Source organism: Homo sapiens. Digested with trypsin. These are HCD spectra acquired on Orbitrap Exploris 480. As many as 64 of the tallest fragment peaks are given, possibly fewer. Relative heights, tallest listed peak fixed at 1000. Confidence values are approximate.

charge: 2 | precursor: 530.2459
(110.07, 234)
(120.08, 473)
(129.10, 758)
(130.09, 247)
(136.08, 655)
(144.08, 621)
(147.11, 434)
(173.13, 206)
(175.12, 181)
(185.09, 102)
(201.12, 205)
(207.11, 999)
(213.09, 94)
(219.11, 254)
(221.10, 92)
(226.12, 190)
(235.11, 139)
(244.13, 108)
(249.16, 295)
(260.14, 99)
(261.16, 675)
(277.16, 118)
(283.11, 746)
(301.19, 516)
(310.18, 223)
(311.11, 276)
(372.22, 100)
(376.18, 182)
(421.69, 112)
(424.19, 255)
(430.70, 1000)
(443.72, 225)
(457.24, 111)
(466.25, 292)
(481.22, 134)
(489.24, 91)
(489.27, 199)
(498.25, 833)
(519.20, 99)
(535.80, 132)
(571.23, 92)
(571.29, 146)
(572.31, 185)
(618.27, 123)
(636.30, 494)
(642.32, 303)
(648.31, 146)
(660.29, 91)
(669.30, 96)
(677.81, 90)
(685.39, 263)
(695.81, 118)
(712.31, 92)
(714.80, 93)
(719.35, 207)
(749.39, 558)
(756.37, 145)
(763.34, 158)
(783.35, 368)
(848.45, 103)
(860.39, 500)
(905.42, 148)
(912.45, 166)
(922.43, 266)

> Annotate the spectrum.
147.11: y1; 261.16: y2; 376.18: y3; 489.27: y4; 636.30: y5; 749.39: y6; 912.45: y7; 311.11: b2; 424.19: b3; 571.23: b4; 129.10: y1-H2O; 130.09: y1-NH3; 244.13: y2-NH3; 572.31: y5-CH4SO; 685.39: y6-CH4SO; 848.45: y7-CH4SO; 283.11: a2; 498.25: precursor-CH4SO²⁺; 489.24: int LM(ox)LD; 136.08: imm(Y)

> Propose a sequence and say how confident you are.
M(ox)YLM(ox)LDNK
Certainty: very high

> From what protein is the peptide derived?
Signal transducer and activator of transcription 1-alpha/beta (STAT1, P42224), residues 202 to 209.

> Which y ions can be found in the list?
y1, y2, y3, y4, y5, y6 and y7.

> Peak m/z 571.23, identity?
The signal at m/z 571.23 is annotated b4: the first 4 residues (MYLM), charge 1+.

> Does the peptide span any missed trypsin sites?
Zero.